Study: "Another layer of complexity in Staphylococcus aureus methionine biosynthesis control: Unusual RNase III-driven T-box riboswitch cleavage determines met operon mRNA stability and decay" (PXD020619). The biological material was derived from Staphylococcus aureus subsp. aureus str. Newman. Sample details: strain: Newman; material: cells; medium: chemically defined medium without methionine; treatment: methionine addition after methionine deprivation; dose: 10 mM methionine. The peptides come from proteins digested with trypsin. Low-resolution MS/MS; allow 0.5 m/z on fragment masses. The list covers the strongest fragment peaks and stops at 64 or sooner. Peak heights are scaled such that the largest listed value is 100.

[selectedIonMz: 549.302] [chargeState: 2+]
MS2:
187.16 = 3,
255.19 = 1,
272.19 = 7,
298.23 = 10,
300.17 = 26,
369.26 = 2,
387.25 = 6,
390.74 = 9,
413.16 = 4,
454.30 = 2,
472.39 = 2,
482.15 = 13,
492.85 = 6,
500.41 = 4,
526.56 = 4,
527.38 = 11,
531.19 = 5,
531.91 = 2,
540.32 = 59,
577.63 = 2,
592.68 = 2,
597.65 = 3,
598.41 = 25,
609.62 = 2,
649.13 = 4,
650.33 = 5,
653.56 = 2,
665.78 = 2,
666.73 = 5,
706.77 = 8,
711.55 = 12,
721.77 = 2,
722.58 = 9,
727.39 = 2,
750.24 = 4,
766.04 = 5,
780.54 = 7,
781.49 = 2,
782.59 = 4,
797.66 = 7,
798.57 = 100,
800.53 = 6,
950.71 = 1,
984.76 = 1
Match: LWSIANDLR[Label:13C(6)15N(4)]
Probability: 99%
Runners-up: none found
Matched intensity: 78%
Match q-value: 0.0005
Protein: site-specific DNA-methyltransferase (adenine-specific) (hsdM, A0A0H3K971)
Protein positions: 79-87
Species: Staphylococcus aureus
Residues the ladder does not order: L8-R9
Peak assignments: 798.57 (y7), 540.32 (parent-H2O++), 300.17 (b2), 598.41 (y5), 482.15 (b4-H2O), 711.55 (y6), 527.38 (y4), 298.23 (y2), 390.74 (y7-H2O++), 272.19 (a2), 780.54 (y7-H2O), 387.25 (b3), 492.85 (y8++), 800.53 (b7), 413.16 (y3), 782.59 (b7-H2O), 500.41 (b4), 369.26 (b3-H2O)